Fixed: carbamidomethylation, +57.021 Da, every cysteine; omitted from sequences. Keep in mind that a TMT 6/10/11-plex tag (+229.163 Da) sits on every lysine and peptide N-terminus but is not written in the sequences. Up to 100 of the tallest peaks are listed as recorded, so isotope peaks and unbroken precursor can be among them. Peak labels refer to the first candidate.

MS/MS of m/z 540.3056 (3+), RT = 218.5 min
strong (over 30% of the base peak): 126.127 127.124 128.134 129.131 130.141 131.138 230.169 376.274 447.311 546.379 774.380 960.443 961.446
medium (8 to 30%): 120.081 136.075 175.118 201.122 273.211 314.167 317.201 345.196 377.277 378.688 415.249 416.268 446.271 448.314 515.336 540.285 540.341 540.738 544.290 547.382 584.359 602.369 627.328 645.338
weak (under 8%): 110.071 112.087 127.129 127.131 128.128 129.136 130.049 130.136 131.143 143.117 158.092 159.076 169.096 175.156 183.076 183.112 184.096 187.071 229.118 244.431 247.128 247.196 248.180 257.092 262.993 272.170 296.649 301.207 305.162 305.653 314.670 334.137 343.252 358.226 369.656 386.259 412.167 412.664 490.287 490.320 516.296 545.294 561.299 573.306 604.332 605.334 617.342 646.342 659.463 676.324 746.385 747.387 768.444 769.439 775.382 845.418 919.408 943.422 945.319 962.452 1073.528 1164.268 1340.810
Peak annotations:
376.274,y1+
447.311,y2+
546.379,y3+
659.463,y4+
301.207,b1+
415.249,b2+
544.290,b3+
645.338,b4+
774.380,b5+
845.418,b6+
960.443,b7+
1073.528,b8+
627.328,b4-H2O+
943.422,b7-NH3+
273.211,a1+
516.296,a3+
617.342,a4+
746.385,a5+
159.076,AD-CO internal
187.071,AD internal
201.122,DI-CO internal
229.118,DI internal
230.169,intact tag
126.127,reporter
127.124,reporter
127.129,reporter
127.131,reporter
128.128,reporter
128.134,reporter
129.131,reporter
129.136,reporter
130.136,reporter
130.141,reporter
131.138,reporter
131.143,reporter
377.277,y1+ M+1
448.314,y2+ M+1
545.294,b3+ M+1
547.382,y3+ M+1
646.342,b4+ M+1
747.387,a5+ M+1
775.382,b5+ M+1
961.446,b7+ M+1
962.452,b7+ M+2
Matches:
1. ANETEADIVAK (secure, 99%)
Elemental formula: C64[13C]8H121N15[15N]2O24 | Precursor error: -1.8 ppm | Bonds covered: 10 of 10 | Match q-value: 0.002 | Protein: tRNA (guanine(37)-N1)-methyltransferase (CHLRE_16g672041v5, A0A2K3CU03) | Location: 449-459 | Organism: Chlamydomonas reinhardtii | Neutral mass: 1617.895 Da | Order not shown by the fragments: none

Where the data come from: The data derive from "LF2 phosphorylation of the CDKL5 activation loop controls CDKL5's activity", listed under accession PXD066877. The sample was taken from Chlamydomonas reinhardtii. Experimental condition: method: TMT 6-plex, Q Exactive Plus. Proteins were subjected to digestion with trypsin. Frag. method: HCD.